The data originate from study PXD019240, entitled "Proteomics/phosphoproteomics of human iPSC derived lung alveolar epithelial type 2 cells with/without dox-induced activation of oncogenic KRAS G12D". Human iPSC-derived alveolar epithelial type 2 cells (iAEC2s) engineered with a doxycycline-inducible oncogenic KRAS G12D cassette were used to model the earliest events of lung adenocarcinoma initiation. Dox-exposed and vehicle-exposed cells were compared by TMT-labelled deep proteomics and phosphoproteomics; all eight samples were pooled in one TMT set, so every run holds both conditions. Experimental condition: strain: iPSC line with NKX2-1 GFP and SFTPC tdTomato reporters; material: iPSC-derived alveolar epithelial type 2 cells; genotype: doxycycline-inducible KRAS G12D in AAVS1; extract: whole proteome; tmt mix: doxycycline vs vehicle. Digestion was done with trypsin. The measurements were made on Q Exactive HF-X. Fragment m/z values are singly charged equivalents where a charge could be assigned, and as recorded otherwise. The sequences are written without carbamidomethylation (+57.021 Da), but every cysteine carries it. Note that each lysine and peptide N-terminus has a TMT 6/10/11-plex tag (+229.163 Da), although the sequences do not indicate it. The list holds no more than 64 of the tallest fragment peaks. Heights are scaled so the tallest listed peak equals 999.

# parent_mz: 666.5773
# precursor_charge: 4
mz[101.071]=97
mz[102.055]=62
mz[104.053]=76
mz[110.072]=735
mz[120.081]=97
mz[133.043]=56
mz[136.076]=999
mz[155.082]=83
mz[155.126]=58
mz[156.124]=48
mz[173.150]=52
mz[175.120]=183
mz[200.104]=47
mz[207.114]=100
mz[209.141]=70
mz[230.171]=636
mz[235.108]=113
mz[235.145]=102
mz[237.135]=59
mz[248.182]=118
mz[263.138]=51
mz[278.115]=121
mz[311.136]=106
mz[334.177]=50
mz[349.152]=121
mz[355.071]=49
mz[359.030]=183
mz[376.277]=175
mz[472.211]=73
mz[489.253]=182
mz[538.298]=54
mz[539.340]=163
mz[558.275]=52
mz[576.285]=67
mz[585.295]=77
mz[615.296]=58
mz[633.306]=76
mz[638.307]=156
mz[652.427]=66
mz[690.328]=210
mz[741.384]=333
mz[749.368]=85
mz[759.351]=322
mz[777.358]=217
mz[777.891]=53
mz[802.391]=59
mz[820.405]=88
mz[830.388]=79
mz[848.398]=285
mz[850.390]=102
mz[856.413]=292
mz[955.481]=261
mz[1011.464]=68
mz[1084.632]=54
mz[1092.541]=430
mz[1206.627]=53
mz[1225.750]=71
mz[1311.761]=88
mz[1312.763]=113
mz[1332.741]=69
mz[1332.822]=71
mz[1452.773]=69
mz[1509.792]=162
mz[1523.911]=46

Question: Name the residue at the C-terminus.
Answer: It is arginine (R).

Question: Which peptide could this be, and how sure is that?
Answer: SGDSGGSAYVAYNIHVN(deam)GVLHCR (almost certain)

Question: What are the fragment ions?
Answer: y1 +R (175.120) | y3 +HC (472.211) | y4 +L (585.295) | y6 +GV (741.384) | y7 +N(deam) (856.413) | y8 +V (955.481) | y9 +H (1092.541) | b3 +SGD (489.253) | b4 +S (576.285) | b5 +G (633.306) | b6 +G (690.328) | b7 +S (777.358) | b8 +A (848.398) | b9 +Y (1011.464) | b4-H2O (558.275) | b5-H2O (615.296) | b7-H2O (759.351) | a7 (749.368) | a8 (820.405) | int. AY-CO (207.114) | int. HV-CO (209.141) | int. AY (235.108) | int. YV-CO (235.145) | int. HV (237.135) | int. YV (263.138) | int. YN (278.115) | int. AYV (334.177) | int. AYN (349.152) | immonium H (110.072) | immonium C(cam) (133.043) | immonium Y (136.076) | whole tag (230.171)

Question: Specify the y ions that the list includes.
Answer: y1, y3, y4, y6, y7, y8 and y9.

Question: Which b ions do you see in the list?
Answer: b3, b4, b5, b6, b7, b8 and b9.

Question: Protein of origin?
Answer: Sorting nexin-17 (SNX17, Q15036), residues 12 to 34.